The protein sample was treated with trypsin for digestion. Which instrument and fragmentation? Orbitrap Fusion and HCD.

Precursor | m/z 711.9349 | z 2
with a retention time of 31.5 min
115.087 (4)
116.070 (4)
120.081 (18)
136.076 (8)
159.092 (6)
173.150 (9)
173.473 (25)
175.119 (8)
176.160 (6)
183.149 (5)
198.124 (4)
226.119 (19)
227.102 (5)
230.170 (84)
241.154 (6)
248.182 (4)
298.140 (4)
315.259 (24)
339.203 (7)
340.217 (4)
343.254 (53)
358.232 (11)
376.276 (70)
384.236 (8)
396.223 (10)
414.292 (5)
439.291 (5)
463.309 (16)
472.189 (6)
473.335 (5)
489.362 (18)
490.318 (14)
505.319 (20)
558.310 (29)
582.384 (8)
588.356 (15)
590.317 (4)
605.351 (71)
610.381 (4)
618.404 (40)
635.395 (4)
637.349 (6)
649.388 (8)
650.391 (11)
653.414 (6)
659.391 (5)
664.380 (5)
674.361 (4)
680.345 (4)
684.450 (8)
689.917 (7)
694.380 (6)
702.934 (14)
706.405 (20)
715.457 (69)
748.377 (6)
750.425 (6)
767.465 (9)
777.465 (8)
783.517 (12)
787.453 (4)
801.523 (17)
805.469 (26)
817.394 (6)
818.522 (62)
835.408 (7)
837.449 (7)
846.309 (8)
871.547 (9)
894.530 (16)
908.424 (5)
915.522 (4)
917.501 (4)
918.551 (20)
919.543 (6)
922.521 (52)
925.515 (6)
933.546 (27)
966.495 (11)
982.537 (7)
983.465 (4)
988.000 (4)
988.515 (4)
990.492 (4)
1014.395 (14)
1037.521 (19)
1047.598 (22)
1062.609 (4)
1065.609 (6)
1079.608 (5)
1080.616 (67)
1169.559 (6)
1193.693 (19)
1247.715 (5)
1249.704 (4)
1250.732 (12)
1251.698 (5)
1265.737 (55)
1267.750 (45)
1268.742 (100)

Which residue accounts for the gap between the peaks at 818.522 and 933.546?
The match is aspartate (D): gap 115.024, residue mass 115.027.

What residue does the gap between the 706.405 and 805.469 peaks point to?
Here the gap is 99.064, a match for valine (V) with its residue mass of 99.068.

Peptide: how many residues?
It has 8 residues.

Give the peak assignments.
120.081 immonium F, 230.170 intact tag, 315.259 a_1, 343.254 b_1, 376.276 y_1, 490.318 b_2, 505.319 y_2, 605.351 b_3, 618.404 y_3, 702.934 p-18(2+), 706.405 b_4, 787.453 b_5-18, 805.469 b_5, 818.522 y_5, 918.551 b_6, 933.546 y_6, 1047.598 b_7, 1062.609 y_7-18, 1080.616 y_7

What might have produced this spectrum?
[TMT6plex]-IFDTVLEK[TMT6plex]
Confidence: near certain, 99%
Other candidates: none close